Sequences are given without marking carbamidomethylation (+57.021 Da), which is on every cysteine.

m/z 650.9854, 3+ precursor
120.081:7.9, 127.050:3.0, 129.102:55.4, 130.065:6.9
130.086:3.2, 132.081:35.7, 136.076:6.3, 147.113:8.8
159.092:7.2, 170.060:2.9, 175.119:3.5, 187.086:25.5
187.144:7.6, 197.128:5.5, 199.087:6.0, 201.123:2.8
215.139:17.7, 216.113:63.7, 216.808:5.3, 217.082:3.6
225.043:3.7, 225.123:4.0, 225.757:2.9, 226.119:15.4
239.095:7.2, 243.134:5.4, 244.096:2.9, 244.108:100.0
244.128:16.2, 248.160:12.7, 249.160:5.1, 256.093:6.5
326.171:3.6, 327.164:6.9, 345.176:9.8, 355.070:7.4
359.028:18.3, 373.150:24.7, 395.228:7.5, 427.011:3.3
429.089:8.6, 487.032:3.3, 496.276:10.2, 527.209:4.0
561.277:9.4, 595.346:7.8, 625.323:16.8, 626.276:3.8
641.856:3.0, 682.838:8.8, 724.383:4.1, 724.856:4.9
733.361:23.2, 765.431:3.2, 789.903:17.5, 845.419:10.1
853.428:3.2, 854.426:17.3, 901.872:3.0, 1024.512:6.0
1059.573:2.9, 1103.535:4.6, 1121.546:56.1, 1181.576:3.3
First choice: GWEITDKPGNEEVTFTK
Confidence in the match: 0.99
Error: -1.4 ppm
Cleavages seen: 13 of 16
From protein: MAM33, mitochondrial matrix glycoprotein (A0A0F7SE70)
Organism: Phaffia rhodozyma
Assigned peaks: 120.081: imm F, 129.102: y(1)-H2O, 130.086: y(1)-NH3, 147.113: y(1), 159.092: imm W, 187.144: int IT-CO, 197.128: int IT-H2O, 201.123: int VT, 215.139: int IT, 216.113: a(2), 217.082: int TD, 225.123: int EI-H2O, 243.134: int EI, 244.108: b(2), 244.128: int DK, 248.160: y(2), 327.164: int TDK-H2O, 345.176: int TDK, 373.150: b(3), 395.228: y(3), 496.276: y(4), 527.209: int PGNEE, 561.277: y(10) 2+, 595.346: y(5), 625.323: y(11) 2+, 626.276: int PGNEEV, 682.838: y(12) 2+, 724.383: y(6), 733.361: y(13) 2+, 789.903: y(14) 2+, 845.419: y(15)-H2O 2+, 853.428: y(7), 854.426: y(15) 2+, 1103.535: y(10)-H2O, 1121.546: y(10)

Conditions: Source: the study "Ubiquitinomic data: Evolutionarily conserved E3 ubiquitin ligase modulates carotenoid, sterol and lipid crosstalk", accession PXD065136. Sample origin: Phaffia rhodozyma. Sample conditions: strain: CBS 6938; material: cells; time: 12 h culture; extract: K-ε-GG ubiquitin remnant peptide enrichment. The protease here was trypsin. Peptides were fragmented with HCD and the spectra were recorded on Q Exactive HF-X.